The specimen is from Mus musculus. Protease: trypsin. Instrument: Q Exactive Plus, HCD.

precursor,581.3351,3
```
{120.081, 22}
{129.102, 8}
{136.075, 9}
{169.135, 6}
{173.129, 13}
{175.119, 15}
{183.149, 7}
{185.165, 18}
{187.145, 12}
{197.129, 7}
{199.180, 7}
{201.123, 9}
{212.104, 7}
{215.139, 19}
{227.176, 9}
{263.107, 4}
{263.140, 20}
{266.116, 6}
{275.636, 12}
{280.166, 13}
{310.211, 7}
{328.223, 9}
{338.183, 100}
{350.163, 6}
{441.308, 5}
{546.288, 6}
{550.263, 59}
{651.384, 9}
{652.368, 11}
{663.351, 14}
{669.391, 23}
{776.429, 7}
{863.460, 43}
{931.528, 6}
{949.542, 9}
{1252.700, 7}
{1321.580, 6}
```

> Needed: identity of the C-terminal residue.
It is arginine (R).

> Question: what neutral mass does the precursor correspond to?
A neutral mass of 1740.983 Da follows from (m/z − 1.00728) × 3.

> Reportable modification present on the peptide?
Modifications to report: none.

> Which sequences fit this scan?
LTLLNNPLSIIPDYR
ID confidence: 99%

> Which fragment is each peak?
136.075 (imm. Y); 173.129 (internal LS-CO); 175.119 (y1+); 187.145 (a2+); 197.129 (b2-H2O+); 199.180 (internal LL-CO); 201.123 (internal LS); 212.104 (internal NP); 215.139 (b2+); 227.176 (internal LL); 275.636 (y4++); 310.211 (b3-H2O+); 328.223 (b3+); 338.183 (y2+); 441.308 (b4+); 550.263 (y4+); 651.384 (b6-H2O+); 652.368 (b6-NH3+); 663.351 (y5+); 669.391 (b6+); 776.429 (y6+); 863.460 (y7+); 949.542 (b9-NH3+)

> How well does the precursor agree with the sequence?
The theoretical value, m/z 581.3331, yields a relative error of +3.5 ppm.

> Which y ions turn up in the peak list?
y1, y2, y4, y5, y6 and y7.